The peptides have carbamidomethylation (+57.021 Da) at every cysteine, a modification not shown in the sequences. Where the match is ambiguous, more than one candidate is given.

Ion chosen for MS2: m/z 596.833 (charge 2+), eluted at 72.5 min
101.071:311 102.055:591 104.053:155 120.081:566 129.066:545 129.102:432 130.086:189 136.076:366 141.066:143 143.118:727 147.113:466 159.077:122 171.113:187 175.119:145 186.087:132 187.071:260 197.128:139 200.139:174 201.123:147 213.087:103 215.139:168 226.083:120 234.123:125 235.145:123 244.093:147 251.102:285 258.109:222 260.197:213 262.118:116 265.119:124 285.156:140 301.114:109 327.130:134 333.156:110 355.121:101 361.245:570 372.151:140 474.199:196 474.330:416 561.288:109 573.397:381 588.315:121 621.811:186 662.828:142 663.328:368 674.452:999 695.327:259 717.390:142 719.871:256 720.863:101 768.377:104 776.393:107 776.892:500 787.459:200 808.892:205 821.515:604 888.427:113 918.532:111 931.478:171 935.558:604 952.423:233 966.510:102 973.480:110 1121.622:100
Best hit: AGENFTVITLK (99%)
Formula: C54H89N13O17
Calculated monoisotopic mass: 1191.6499 Da
Matched intensity: 58%
Bond coverage: 10 of 10
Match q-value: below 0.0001
Precursor neutral mass: 1191.651 Da
Order taken from the database: none
Annotated peaks:
mz,ion
147.11,y1
260.20,y2
361.25,y3
474.33,y4
573.40,y5
674.45,y6
821.52,y7
935.56,y8
1121.62,y10
129.07,b2
258.11,b3
372.15,b4
129.10,y1-H2O
130.09,y1-NH3
918.53,y8-NH3
355.12,b4-NH3
101.07,a2
588.32,p-NH3^2+
159.08,int(GE-CO)
187.07,int(GE)
197.13,int(IT-H2O)
201.12,int(TV)
215.14,int(IT)
226.08,int(EN-H2O)
234.12,int(NF-CO)
244.09,int(EN)
262.12,int(NF)
301.11,int(GEN)
102.06,imm. E
120.08,imm. F

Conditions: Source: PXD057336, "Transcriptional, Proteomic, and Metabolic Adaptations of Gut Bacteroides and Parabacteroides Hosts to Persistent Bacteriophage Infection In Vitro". Enzyme used for proteolysis: trypsin. Run on Orbitrap Exploris 480, fragmented with HCD.